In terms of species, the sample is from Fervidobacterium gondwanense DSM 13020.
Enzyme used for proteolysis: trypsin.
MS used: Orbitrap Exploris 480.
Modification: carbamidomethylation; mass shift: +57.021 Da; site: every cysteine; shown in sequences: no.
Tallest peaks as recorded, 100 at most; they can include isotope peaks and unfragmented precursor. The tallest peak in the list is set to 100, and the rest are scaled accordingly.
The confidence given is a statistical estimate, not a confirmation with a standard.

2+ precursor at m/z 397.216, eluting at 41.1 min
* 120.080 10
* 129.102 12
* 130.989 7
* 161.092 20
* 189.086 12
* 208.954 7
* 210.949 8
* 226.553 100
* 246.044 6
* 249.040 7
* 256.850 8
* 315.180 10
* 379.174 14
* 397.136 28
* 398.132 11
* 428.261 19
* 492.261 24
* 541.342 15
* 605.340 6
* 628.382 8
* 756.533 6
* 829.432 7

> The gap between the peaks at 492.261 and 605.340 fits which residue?
That is a gap of 113.079, so it matches leucine or isoleucine (L/I) (residue mass 113.084).

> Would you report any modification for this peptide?
Yes. What should be reported: oxidation on M6.

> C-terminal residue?
The residue is arginine (R).

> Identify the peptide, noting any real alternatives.
TSILGM[Oxidation]R [0.98]

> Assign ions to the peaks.
379.174 is y(3), 492.261 is y(4), 605.340 is y(5), 189.086 is b(2), 315.180 is y(3)-64, 428.261 is y(4)-64, 541.342 is y(5)-64, 628.382 is y(6)-64, 161.092 is a(2)

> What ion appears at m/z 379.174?
The ion y(3) gives the peak at m/z 379.174; it corresponds to the last 3 residues (GMR), charge 1+.

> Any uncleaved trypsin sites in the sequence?
None were missed.

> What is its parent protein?
Ig-like domain-containing protein (SAMN02745226_01889, A0A1M7TDV6), residues 270 to 276.